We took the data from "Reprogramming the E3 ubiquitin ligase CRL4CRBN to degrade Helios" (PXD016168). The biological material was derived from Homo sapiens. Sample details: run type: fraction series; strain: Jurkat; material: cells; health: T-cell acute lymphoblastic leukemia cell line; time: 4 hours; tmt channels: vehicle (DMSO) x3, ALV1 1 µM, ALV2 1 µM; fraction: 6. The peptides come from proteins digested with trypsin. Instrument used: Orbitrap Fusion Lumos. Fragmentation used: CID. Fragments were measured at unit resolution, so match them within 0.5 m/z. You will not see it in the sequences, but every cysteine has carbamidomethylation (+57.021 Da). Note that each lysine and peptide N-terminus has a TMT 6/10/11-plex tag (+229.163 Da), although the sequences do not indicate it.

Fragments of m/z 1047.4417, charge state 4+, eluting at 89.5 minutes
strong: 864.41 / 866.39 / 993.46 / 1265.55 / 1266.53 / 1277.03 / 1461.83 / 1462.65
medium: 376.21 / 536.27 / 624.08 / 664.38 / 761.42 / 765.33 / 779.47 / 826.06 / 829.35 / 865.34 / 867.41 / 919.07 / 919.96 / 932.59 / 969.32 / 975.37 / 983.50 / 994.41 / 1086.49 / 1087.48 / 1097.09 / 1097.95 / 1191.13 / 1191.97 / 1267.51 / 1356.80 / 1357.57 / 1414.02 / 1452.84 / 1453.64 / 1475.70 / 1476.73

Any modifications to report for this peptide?
Negative.

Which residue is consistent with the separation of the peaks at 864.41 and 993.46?
Gap: 129.05 | Match: glutamate (E) | Residue mass: 129.04

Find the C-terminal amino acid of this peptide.
Residue: lysine (K).

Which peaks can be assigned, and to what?
y1 at 376.21; y2 at 536.27; y3 at 664.38; y10^2 or y4-18 at 761.42; b4 at 765.33; y4 at 779.47; y11^2 at 826.06; b5 at 864.41; b5 isotope at 865.34; y5 at 866.39; y5 isotope at 867.41; y13^2 at 919.07; b15^2 at 932.59; b6-18 at 975.37; b6 at 993.46; b6 isotope at 994.41; y7 at 1086.49; y7 isotope at 1087.48; y16^2 at 1097.09; y18^2 at 1191.13; b9 at 1265.55; b9 isotope at 1266.53; y21^2 at 1356.80; b23^2 at 1414.02; y23^2 at 1461.83; b11 at 1475.70; b11 isotope at 1476.73

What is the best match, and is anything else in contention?
NNCFVESGQPICGNGMVEQGEECDCGYSDQCK
Confidence in the match: near certain, 99%

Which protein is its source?
Disintegrin and metalloproteinase domain-containing protein 10 (ADAM10, O14672), residues 449 to 480.